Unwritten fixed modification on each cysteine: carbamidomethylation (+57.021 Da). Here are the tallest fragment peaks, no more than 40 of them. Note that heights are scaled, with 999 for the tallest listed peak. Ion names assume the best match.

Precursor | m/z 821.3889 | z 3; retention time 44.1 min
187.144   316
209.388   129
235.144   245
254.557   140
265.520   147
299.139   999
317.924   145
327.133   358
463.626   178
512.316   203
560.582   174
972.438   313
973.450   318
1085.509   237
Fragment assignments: y9 at 972.438; y10 +L at 1085.509; b2 +YY at 327.133; a2 at 299.139
Possible identities:
1) YYTLQGEEVFFLTGTDEHGQK (confidence 0.60)

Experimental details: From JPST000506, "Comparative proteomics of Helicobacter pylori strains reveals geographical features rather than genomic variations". Sample details: organism: Helicobacter pylori. Proteolytic enzyme: trypsin.